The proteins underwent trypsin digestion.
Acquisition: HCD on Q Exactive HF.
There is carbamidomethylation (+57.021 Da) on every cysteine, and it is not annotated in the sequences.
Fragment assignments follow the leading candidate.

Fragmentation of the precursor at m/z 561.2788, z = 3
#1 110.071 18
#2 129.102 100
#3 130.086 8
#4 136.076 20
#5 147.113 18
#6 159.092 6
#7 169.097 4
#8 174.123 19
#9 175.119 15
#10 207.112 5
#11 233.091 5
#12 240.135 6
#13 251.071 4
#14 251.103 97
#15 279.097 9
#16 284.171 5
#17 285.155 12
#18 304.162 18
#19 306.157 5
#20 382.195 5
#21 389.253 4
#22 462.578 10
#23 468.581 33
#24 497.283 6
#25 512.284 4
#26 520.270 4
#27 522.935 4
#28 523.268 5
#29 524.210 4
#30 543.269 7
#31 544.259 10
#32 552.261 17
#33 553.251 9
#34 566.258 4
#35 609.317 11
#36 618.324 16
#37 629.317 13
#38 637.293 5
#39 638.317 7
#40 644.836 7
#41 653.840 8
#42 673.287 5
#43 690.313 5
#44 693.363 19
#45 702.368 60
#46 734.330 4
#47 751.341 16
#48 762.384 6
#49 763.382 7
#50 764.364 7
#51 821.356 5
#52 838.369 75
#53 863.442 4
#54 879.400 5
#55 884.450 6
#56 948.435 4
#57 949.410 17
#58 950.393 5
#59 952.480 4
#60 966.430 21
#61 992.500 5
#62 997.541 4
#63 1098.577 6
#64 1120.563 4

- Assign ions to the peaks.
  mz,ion
147.113,y1 +K
284.171,y2 +H
512.284,y4 +EV
884.450,y7 +EDK
997.541,y8 +L
1098.577,y9 +T
618.324,y10++ +H
653.840,y11++ +A
702.368,y12++ +P
468.581,y12+++
522.935,y13+++ +Y
279.097,b2 +DY
129.102,y1-H2O
130.086,y1-NH3
609.317,y10-H2O++
644.836,y11-H2O++
693.363,y12-H2O++
251.103,a2
306.157,internal PAH
110.071,imm H
136.076,imm Y
523.268,y13+++ isotope

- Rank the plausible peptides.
  DYPAHTLEDKEVHK (confidence 99%)